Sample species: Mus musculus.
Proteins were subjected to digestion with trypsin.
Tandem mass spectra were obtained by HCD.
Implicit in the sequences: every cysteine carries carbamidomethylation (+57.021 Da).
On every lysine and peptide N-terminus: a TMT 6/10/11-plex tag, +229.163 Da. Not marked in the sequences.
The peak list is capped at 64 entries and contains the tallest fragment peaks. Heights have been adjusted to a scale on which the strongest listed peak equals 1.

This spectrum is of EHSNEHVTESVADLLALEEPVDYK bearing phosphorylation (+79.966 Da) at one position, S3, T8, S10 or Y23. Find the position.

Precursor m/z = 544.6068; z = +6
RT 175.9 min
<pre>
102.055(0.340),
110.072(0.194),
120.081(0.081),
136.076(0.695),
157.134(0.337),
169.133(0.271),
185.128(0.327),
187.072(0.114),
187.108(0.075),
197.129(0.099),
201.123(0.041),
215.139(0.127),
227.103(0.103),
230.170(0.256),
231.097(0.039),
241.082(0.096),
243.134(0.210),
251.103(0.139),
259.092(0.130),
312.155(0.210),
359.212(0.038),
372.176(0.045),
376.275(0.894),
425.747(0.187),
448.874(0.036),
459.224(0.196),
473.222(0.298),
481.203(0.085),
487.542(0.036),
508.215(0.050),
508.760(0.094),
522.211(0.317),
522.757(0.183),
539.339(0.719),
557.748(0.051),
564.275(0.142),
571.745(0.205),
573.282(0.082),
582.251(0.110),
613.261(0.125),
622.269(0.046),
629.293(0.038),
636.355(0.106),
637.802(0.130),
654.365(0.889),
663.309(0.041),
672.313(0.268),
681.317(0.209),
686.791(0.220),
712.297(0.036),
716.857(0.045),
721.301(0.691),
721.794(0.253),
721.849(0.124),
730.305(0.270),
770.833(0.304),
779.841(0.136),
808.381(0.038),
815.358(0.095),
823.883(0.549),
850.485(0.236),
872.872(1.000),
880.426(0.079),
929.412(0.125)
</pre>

ion(s): b6^2 at 522.211 and b7^2 at 571.745 | fits: S3 | does not fit: T8. S3, not S10, is consistent with b6^2 at 522.211, b7^2 at 571.745 and b9^2 at 686.791. Fits S3, not Y23: y2 at 539.339, y3 at 654.365 and b13^2 at 872.872. The location is S3: EHS[Phospho]NEHVTESVADLLALEEPVDYK.

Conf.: secure, 99%
Marked peaks: 872.87 -> b13^2, 376.28 -> y1, 654.37 -> y3, 539.34 -> y2, 136.08 -> immonium Y, 721.30 -> b10-18^2, 823.88 -> b13-98^2, 102.06 -> immonium E, 157.13 -> internal LA-28, 185.13 -> internal LA, 522.21 -> b6^2, 770.83 -> b11-18^2, 473.22 -> b6-98^2, 169.13 -> internal PV-28, 730.31 -> b10^2, 230.17 -> cleaved tag, 721.79 -> b10-17^2, 850.49 -> y5, 686.79 -> b9^2, 312.16 -> internal PVD, 243.13 -> internal LE, 681.32 -> b16^3, 571.75 -> b7^2, 110.07 -> immonium H, 425.75 -> y5^2, 522.76 -> b7-98^2, 779.84 -> b11^2, 259.09 -> internal EE, 637.80 -> b9-98^2, 215.14 -> internal LE-28, 929.41 -> b14^2, 613.26 -> b8-18^2, 187.07 -> internal AD, 582.25 -> b13^3, 636.36 -> y3-18, 227.10 -> internal EP, 197.13 -> internal PV, 241.08 -> internal EE-18, 815.36 -> b12^2, 573.28 -> b8-98^2, 880.43 -> b14-98^2, 187.11 -> internal SV, 622.27 -> b8^2, 372.18 -> internal LEE, 201.12 -> internal VT, 231.10 -> internal TE, 808.38 -> b5-98, 359.21 -> b1